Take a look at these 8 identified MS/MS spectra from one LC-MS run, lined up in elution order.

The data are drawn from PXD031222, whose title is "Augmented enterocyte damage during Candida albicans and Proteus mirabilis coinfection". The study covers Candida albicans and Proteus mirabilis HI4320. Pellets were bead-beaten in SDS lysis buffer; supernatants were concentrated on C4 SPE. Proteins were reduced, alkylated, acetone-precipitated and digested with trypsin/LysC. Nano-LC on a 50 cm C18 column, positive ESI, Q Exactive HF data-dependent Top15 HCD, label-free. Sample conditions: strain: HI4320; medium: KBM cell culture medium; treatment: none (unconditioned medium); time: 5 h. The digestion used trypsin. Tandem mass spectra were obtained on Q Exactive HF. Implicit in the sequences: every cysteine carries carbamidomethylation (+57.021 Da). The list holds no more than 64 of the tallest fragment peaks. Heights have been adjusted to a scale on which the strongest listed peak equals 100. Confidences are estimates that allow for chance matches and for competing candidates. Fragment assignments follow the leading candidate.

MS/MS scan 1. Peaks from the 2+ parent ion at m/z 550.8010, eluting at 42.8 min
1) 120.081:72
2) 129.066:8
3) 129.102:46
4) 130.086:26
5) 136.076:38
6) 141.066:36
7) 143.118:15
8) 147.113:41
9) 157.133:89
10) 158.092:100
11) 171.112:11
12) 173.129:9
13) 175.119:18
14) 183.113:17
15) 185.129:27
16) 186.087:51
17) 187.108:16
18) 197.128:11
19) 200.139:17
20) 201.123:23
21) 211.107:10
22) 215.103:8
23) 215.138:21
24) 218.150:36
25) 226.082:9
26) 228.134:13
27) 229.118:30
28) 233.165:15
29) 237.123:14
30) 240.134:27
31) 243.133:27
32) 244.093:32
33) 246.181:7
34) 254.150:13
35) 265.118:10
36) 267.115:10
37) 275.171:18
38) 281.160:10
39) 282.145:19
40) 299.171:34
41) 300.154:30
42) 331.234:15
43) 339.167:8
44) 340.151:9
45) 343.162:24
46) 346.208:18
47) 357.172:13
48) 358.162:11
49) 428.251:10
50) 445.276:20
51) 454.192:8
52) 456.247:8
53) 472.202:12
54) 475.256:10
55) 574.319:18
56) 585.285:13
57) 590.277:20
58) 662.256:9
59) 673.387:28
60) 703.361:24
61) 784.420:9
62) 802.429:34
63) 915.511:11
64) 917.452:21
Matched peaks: y_1 147.113 | y_2 218.150 | y_3 331.234 | y_4 445.276 | y_5 574.319 | y_6 673.387 | y_7 802.429 | y_8 915.511 | b_2 186.087 | b_3 299.171 | y_1-H2O 129.102 | y_1-NH3 130.086 | y_2-H2O 200.139 | y_2-NH3 201.123 | y_4-NH3 428.251 | y_7-H2O 784.420 | b_3-H2O 281.160 | b_3-NH3 282.145 | a_2 158.092 | int. EVE-H2O 340.151 | int. VEN 343.162 | int. EVE 358.162 | int. VENI 456.247 | int. EVEN 472.202
First choice: NALEVENIAK 99%
Calculated mass: 1099.5873 Da
Cleavages seen: 8 of 9
Probable co-eluting peptide: AIDVIDEAGAK [z=2] - b_2 185.129 | y_3 275.171 | b_3 300.154 | y_4 346.208 | y_6 590.277 | y_7 703.361 | y_9 917.452

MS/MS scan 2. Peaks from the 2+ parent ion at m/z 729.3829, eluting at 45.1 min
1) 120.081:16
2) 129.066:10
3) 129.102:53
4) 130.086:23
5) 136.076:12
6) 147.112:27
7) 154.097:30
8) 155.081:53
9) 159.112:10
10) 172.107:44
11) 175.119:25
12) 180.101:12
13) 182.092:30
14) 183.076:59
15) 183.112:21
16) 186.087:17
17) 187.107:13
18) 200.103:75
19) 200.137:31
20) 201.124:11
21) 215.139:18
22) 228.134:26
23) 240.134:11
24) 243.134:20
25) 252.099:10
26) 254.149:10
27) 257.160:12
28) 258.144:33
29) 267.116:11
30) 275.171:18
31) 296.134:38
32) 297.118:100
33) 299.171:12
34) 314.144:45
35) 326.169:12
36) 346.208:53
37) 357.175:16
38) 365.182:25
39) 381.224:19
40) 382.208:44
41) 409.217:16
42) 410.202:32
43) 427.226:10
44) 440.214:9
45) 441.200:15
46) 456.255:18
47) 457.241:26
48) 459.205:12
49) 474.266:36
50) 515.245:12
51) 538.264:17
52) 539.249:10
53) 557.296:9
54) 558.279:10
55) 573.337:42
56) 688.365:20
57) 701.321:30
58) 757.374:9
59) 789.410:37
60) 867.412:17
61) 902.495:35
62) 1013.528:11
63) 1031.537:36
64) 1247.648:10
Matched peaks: y_1 147.112 | y_2 275.171 | y_3 346.208 | y_4 474.266 | y_5 573.337 | y_6 688.365 | y_7 789.410 | y_8 902.495 | y_9 1031.537 | b_2 200.103 | b_3 314.144 | b_4 427.226 | y_1-H2O 129.102 | y_1-NH3 130.086 | y_2-H2O 257.160 | y_2-NH3 258.144 | y_4-H2O 456.255 | y_4-NH3 457.241 | y_9-H2O 1013.528 | b_2-H2O 182.092 | b_2-NH3 183.076 | b_3-H2O 296.134 | b_3-NH3 297.118 | b_4-H2O 409.217 | b_4-NH3 410.202 | b_5-H2O 538.264 | b_5-NH3 539.249 | b_8-H2O 867.412 | a_2 172.107 | int. AN 186.087 | int. NI-CO 200.137 | int. LT 215.139 | int. NI 228.134 | int. IE 243.134 | int. ANI 299.171 | int. NIE 357.175 | int. ELTD 459.205
First choice: QANIELTDVQAQK 99%
Calculated mass: 1456.7522 Da
Cleavages seen: 11 of 12

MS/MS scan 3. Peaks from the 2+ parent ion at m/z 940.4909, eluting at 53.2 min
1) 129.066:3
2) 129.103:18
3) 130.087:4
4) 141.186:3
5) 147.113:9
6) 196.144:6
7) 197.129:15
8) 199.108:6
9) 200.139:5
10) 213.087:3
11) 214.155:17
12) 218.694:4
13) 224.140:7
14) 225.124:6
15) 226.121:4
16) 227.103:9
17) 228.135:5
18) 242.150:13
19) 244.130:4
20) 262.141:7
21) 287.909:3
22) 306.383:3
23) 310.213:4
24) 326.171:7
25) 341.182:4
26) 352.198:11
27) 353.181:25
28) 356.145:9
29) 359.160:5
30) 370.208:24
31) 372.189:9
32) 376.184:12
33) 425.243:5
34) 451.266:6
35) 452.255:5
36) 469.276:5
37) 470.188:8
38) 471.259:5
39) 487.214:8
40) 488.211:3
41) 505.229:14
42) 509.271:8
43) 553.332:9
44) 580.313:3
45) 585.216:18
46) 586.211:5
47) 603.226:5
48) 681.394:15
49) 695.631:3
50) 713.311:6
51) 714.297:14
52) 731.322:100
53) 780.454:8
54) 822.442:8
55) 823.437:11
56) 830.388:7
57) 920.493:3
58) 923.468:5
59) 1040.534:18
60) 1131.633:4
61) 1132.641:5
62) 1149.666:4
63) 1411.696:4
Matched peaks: y_1 147.113 | y_2 262.141 | y_3 376.184 | y_4 505.229 | y_6 731.322 | y_7 830.388 | y_9 1040.534 | y_13 1411.696 | b_2 242.150 | b_3 370.208 | b_4 469.276 | b_11 1149.666 | y_1-H2O 129.103 | y_1-NH3 130.087 | y_2-H2O 244.130 | y_3-NH3 359.160 | y_4-H2O 487.214 | y_6-H2O 713.311 | y_6-NH3 714.297 | b_2-H2O 224.140 | b_2-NH3 225.124 | b_3-H2O 352.198 | b_3-NH3 353.181 | b_4-H2O 451.266 | b_4-NH3 452.255 | b_5-NH3 509.271 | b_6-NH3 580.313 | b_8-H2O 822.442 | b_8-NH3 823.437 | b_9-NH3 920.493 | b_11-NH3 1132.641 | a_2 214.155 | int. GA 129.066 | int. VP 197.129 | int. PE-CO 199.108 | int. AK 200.139 | int. DP 213.087 | int. PE 227.103 | int. QV 228.135 | int. PLV 310.213 | int. DPL 326.171 | int. KDP 341.182 | int. PEE 356.145 | int. GAKD 372.189 | int. DPLV 425.243 | int. PEEN 470.188 | int. PEEND 585.216
First choice: QLQVGAKDPLVPEENDK 99%
Calculated mass: 1878.9687 Da
Cleavages seen: 10 of 16

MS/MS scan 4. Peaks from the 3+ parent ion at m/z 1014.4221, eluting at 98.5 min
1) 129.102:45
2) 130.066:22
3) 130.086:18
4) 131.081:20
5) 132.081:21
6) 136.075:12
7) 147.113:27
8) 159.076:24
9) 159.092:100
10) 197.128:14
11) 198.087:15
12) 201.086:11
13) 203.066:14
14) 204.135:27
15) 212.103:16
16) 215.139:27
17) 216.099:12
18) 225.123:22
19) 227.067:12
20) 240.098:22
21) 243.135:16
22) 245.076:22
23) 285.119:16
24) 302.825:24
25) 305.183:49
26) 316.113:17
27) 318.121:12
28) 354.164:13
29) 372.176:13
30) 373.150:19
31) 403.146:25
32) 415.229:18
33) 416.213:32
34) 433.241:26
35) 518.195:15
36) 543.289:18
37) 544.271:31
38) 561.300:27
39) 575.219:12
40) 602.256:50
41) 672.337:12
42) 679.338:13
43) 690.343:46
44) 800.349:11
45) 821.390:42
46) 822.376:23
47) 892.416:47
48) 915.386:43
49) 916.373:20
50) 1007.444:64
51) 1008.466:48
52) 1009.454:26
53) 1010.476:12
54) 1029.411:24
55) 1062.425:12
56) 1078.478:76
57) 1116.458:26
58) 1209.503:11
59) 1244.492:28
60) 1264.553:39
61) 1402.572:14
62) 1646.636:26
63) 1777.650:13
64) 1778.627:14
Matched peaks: y_1 147.113 | y_2 204.135 | y_3 305.183 | y_4 433.241 | y_5 561.300 | y_6 690.343 | y_7 821.390 | y_8 892.416 | y_9 1007.444 | y_10 1078.478 | y_11 1264.553 | b_2 203.066 | b_5 602.256 | b_7 800.349 | b_8 915.386 | b_9 1029.411 | b_10 1116.458 | b_11 1244.492 | b_13 1402.572 | b_15 1646.636 | y_1-H2O 129.102 | y_1-NH3 130.086 | y_4-H2O 415.229 | y_4-NH3 416.213 | y_5-H2O 543.289 | y_5-NH3 544.271 | y_6-H2O 672.337 | int. SA-CO 131.081 | int. SA 159.076 | int. SQ-H2O 198.087 | int. AE 201.086 | int. SQ 216.099 | int. DE-H2O 227.067 | int. DE 245.076 | int. AED 316.113 | int. WAD 373.150 | int. SAED 403.146 | Imm-W 159.092
First choice: SDENRPTDNSQSAEDMWADAMEQQTGK 99%
Calculated mass: 3040.2411 Da
Cleavages seen: 20 of 26

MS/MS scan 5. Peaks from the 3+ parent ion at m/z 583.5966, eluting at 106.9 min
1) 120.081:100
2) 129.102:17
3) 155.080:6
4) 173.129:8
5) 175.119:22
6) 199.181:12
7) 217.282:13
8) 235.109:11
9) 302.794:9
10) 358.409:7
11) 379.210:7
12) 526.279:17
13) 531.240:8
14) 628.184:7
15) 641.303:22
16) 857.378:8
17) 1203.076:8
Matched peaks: y_1 175.119 | y_3 379.210 | y_4 526.279 | y_5 641.303 | y_7 857.378 | b_5 531.240 | int. FS 235.109 | Imm-F 120.081
First choice: TDKGEVDFSEDFFGR 90%
Calculated mass: 1747.7689 Da
Cleavages seen: 6 of 14

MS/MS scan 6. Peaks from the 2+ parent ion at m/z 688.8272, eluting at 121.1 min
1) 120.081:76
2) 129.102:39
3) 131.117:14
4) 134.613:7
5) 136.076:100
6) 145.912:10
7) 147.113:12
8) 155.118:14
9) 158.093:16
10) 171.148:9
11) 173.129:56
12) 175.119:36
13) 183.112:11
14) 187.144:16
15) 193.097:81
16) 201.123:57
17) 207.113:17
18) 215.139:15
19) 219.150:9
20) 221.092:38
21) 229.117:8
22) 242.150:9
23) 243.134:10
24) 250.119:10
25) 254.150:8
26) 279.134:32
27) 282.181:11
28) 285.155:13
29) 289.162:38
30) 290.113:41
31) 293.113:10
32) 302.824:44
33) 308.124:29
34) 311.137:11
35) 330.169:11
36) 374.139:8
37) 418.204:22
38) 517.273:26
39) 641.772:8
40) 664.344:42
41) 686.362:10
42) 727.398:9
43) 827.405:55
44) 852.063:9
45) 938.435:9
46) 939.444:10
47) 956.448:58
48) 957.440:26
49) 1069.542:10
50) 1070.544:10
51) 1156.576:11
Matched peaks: y_1 175.119 | y_3 289.162 | y_4 418.204 | y_5 517.273 | y_6 664.344 | y_7 827.405 | y_8 956.448 | y_9 1069.542 | y_10 1156.576 | b_2 221.092 | b_3 308.124 | y_1-NH3 158.093 | y_8-H2O 938.435 | b_3-H2O 290.113 | a_2 193.097 | int. SI-CO 173.129 | int. SI-H2O 183.112 | int. SI 201.123 | int. IE-CO 215.139 | int. VE 229.117 | int. IE 243.134 | int. EY 293.113 | int. YF 311.137 | Imm-F 120.081 | Imm-Y 136.076 | y_8-H2O+i 939.444 | y_9+i 1070.544
First choice: GYSIEYFVEGGR 99%
Calculated mass: 1375.6408 Da
Cleavages seen: 9 of 11

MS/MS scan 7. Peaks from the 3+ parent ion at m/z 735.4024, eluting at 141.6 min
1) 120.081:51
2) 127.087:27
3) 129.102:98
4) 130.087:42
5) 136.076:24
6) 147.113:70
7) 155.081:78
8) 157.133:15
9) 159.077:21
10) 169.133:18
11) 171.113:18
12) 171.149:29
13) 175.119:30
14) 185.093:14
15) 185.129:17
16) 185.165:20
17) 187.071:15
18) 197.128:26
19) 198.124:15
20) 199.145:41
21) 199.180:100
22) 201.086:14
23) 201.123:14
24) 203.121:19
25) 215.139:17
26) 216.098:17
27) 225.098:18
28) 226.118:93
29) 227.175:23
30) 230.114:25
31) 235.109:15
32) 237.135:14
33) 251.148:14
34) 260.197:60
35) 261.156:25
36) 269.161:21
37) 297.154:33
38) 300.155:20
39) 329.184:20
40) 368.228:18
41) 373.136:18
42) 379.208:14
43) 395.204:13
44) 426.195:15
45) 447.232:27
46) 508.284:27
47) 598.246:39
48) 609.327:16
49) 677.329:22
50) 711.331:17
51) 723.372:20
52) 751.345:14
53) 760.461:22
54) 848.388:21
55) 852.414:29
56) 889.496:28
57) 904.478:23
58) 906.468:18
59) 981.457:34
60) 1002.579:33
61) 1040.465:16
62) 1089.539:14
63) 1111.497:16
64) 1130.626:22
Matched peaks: y_1 147.113 | y_2 260.197 | y_8 760.461 | y_9 889.496 | y_10 1002.579 | y_11 1130.626 | b_2 227.175 | y_1-H2O 129.102 | y_1-NH3 130.087 | a_2 199.180 | int. ASG 216.098 | int. PGA 226.118 | int. PGAA 297.154 | int. AEGD 373.136 | int. LHQ 379.208 | int. PGAAE 426.195
First choice: LIPGAAEGDLHQIETASGAILK 90%
Calculated mass: 2203.1848 Da
Cleavages seen: 7 of 21
Probable co-eluting peptide: HSLGLTNEELADTFTEWNK [z=3] - b_2 225.098 | y_2 261.156 | b_4 395.204 | y_3 447.232 | b_5 508.284 | b_7 723.372 | b_8 852.414 | b_9 981.457 | y_8 1040.465 | y_9 1111.497

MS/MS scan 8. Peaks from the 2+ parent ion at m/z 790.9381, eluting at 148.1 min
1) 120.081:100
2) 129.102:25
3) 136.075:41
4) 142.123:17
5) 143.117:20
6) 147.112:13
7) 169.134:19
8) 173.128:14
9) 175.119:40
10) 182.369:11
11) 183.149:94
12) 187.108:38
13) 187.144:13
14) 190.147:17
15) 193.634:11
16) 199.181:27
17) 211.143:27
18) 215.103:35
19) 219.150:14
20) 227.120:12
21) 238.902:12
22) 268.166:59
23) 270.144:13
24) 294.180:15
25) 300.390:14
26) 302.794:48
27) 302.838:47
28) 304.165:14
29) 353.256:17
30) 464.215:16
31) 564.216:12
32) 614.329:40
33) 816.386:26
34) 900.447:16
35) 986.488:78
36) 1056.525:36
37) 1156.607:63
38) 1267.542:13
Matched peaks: y_1 175.119 | y_4 614.329 | y_6 816.386 | y_8 986.488 | y_10 1156.607 | b_3-H2O 294.180 | a_2 187.144 | int. PLG 268.166 | Imm-Y 136.075
First choice: LTPLGIGISDYYIR 90%
Calculated mass: 1579.8610 Da
Cleavages seen: 5 of 13